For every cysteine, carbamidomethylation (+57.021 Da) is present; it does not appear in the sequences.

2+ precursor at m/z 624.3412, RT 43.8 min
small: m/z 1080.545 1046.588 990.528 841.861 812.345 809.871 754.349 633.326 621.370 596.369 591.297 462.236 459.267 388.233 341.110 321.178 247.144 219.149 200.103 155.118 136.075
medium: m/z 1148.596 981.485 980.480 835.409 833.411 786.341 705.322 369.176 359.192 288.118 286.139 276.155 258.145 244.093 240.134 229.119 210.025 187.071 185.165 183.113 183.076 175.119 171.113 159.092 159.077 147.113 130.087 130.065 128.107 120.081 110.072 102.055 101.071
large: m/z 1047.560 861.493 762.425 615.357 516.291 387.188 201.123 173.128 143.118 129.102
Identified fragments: 102.055 is imm E | 120.081 is imm F | 143.118 is internal-AV-CO | 159.077 is internal-TG | 171.113 is internal-AV | 173.128 is a2 | 175.119 is y1 | 183.113 is b2-H2O | 187.071 is internal-GE | 201.123 is b2 | 219.149 is internal-VF-CO | 229.119 is internal-EV | 240.134 is b3-H2O | 247.144 is internal-VF | 258.145 is b3 | 286.139 is internal-GEV | 288.118 is internal-TGE | 359.192 is a4 | 369.176 is b4-H2O | 387.188 is b4 | 388.233 is y3 | 459.267 is y4 | 516.291 is y5 | 615.357 is y6 | 633.326 is b6 | 762.425 is y7 | 861.493 is y8 | 990.528 is y9 | 1047.560 is y10 | 1148.596 is y11
Candidate: VTGEVFVGAVNR
Posterior probability: 0.99
Monoisotopic mass: 1246.6670 Da | Mass error: +0.7 ppm | Matched intensity: 67% | Backbone bonds with an ion: 10 of 11 | Precursor neutral mass: 1246.668 Da | Residues the ladder does not order: V10-N11

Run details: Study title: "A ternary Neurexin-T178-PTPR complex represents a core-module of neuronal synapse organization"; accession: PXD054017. The study covers Mus musculus and Rattus norvegicus. The protease used was trypsin.